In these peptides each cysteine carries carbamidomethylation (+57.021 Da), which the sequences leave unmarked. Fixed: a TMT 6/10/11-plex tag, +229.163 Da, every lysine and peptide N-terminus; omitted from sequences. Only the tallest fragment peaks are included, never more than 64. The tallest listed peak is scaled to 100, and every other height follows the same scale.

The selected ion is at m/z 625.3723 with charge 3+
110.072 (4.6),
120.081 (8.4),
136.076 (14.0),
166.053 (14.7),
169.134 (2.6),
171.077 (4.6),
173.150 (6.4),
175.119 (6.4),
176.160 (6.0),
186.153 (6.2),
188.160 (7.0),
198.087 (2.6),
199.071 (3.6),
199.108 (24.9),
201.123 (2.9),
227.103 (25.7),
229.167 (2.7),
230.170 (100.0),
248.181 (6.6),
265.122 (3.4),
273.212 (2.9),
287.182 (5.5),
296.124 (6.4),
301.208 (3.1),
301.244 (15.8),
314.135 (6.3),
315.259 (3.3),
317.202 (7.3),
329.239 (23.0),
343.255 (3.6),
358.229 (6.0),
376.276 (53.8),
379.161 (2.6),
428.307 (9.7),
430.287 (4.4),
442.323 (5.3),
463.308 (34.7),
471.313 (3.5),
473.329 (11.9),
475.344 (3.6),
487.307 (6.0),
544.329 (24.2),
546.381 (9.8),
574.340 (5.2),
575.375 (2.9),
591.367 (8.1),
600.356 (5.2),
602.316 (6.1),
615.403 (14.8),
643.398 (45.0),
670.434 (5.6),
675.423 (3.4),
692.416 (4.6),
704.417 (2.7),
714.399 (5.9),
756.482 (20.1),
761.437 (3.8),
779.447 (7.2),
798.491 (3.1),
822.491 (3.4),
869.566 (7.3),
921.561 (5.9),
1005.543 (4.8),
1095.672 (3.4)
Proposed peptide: SIGGVLLPESTQSK (near certain, 99%)
PTMs: only the fixed ones
Formula: C77[13C]8H146N18[15N]2O26
Error: +1.3 ppm
Explained intensity: 56%
Bonds covered: 12 of 13
Neutral mass: 1873.095 Da
Peak assignments: 376.276 = y1 | 463.308 = y2 | 591.367 = y3 | 692.416 = y4 | 779.447 = y5 | 1005.543 = y7 | 317.202 = b1 | 430.287 = b2 | 487.307 = b3 | 544.329 = b4 | 643.398 = b5 | 756.482 = b6 | 869.566 = b7 | 574.340 = y3-NH3 | 287.182 = y3-H2O++ | 761.437 = y5-H2O | 714.399 = y12-NH3++ | 615.403 = a5 | 296.124 = internal-PES-H2O | 314.135 = internal-PES | 230.170 = tag ion
Probably mixed in: VVFEGLK, charge 2, m/z 625.40; its peaks: 428.307 = b2 | 546.381 = y3 | 575.375 = b3 | 675.423 = y4 | 704.417 = b4 | 822.491 = y5 | 921.561 = y6

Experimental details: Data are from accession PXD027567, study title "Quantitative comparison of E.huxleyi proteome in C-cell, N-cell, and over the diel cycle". The analysed material came from Emiliania huxleyi. Enzyme used for proteolysis: trypsin. Tandem mass spectra were obtained on Q Exactive HF by means of HCD fragmentation.